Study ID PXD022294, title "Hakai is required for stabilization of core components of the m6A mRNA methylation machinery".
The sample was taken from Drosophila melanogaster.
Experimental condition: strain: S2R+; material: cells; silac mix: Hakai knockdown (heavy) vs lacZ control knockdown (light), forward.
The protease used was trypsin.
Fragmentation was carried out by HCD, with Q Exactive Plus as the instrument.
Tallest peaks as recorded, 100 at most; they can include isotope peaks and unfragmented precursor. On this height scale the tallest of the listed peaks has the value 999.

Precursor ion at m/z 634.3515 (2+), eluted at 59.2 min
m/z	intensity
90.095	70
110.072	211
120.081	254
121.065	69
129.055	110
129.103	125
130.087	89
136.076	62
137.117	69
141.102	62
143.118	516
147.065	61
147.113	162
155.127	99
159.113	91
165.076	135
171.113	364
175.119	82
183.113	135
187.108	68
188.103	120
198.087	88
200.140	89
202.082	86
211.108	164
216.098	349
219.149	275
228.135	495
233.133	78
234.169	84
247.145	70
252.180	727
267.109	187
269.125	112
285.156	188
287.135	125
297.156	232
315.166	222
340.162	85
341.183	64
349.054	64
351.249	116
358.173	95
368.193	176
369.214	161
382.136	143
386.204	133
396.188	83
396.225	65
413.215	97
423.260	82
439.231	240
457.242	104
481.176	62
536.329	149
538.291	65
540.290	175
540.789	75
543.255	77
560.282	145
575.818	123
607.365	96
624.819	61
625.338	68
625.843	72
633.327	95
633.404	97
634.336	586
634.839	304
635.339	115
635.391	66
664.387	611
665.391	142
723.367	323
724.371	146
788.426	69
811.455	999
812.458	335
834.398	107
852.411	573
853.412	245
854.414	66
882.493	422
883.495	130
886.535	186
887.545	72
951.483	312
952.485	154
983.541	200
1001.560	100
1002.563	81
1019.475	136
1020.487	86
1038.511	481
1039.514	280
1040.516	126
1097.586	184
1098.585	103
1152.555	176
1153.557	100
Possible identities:
* AVNTAFGAGQVPK[Label:13C(6)15N(2)], 99%
Calculated monoisotopic mass: 1266.6812 Da
Bonds covered: 10 of 12
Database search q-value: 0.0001
From protein: Nedd8-activating enzyme E1 regulatory subunit (APP-BP1, Q9VTE9)
Residues whose order the peaks leave open: A1-V2, G9-Q10
Matched peaks:
811.455 → y8
252.180 → y2
664.387 → y7
143.118 → a2
228.135 → int QV
882.493 → y9
171.113 → b2
216.098 → int NT
812.458 → y8 isotope
120.081 → imm. F
439.231 → b5-H2O
297.156 → int VNT-H2O
315.166 → int VNT
983.541 → y10
285.156 → b3
1097.586 → y11
368.193 → b4-H2O
540.290 → y11-H2O++
536.329 → y5
665.391 → y7 isotope
386.204 → b4
883.495 → y9 isotope
287.135 → int NTA
188.103 → int NT-CO
351.249 → y3
269.125 → int NTA-H2O
457.242 → b5
1098.585 → y11 isotope
155.127 → y1
607.365 → y6
200.140 → int QV-CO
198.087 → int NT-H2O
234.169 → y2-H2O
540.789 → y11-H2O++ isotope
625.843 → p-H2O++ isotope
137.117 → y1-H2O
625.338 → p-H2O++